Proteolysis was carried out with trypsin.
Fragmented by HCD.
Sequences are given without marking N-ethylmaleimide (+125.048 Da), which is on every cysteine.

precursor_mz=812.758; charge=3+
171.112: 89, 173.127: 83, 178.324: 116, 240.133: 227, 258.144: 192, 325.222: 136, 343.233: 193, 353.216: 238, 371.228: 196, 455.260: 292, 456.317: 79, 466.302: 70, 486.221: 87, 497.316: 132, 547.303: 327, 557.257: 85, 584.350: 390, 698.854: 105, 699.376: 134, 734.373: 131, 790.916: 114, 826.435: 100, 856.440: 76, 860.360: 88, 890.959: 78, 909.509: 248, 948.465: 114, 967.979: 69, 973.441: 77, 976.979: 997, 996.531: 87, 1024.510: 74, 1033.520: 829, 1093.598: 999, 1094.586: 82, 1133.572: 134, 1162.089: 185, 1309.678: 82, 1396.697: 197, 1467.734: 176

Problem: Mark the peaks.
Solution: y_4 497.32 | y_5 +S 584.35 | y_6 +D 699.38 | y_8 +PL 909.51 | y_8++ 455.26 | y_10 +PS 1093.60 | y_10++ 547.30 | y_12 +TD 1309.68 | y_13 +S 1396.70 | y_13++ 698.85 | y_14 +A 1467.73 | y_14++ 734.37 | y_15++ +L 790.92 | y_16++ +A 826.44 | y_17++ +E 890.96 | y_18++ +D 948.47 | y_19++ +G 976.98 | y_20++ +L 1033.52 | y_22++ +SI 1133.57 | y_23++ +G 1162.09 | b_2 +LG 171.11 | b_3 +S 258.14 | b_4 +I 371.23 | b_9 856.44 | y_19-H2O++ 967.98 | y_20-H2O++ 1024.51 | b_3-H2O 240.13 | b_4-H2O 353.22 | b_5-H2O 466.30 | a_4 343.23

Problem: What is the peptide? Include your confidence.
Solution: LGSILGDEALASTDPSPLDSPPRK [near certain]

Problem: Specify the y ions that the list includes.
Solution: y4, y5, y6, y8, y10, y12, y13, y14, y15, y16, y17, y18, y19, y20, y22 and y23.

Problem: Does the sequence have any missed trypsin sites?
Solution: The number of missed sites is 1: after R23.